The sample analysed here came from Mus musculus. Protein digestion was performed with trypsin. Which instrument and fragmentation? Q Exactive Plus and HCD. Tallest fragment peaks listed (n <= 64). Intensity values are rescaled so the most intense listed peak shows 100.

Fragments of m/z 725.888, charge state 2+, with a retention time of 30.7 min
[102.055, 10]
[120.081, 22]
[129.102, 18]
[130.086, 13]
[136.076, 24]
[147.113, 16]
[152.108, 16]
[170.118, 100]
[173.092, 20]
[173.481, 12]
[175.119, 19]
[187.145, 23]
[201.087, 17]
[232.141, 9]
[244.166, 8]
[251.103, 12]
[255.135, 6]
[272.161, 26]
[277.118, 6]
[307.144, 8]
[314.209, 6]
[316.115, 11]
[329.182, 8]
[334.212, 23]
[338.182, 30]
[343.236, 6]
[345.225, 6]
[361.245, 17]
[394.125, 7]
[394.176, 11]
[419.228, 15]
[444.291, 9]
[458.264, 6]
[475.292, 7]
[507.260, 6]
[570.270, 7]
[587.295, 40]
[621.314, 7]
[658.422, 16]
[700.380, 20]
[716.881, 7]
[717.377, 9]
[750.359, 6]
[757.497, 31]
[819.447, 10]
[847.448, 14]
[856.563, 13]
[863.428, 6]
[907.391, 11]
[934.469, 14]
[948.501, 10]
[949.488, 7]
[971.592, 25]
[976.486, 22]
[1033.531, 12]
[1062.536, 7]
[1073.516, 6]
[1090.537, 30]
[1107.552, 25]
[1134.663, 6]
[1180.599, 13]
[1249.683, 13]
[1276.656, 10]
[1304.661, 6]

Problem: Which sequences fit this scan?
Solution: RAPFDLFENK[hydroxyisobutyryl]K (probable)

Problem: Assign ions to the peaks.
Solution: b5 = 587.30 | b9 = 1090.54 | b8 = 976.49 | immonium F = 120.08 | b6 = 700.38 | y1-H2O = 129.10 | y2 = 361.25 | y1 = 147.11 | b7 = 847.45 | y1-NH3 = 130.09 | immonium E = 102.06 | y10-H2O = 1276.66 | a8 = 948.50 | precursor-NH3++ = 717.38 | precursor-H2O++ = 716.88 | b5-NH3 = 570.27 | a9 = 1062.54 | y3 = 475.29 | b9-NH3 = 1073.52 | b10 = 1304.66 | y2-H2O = 343.24 | y3-NH3 = 458.26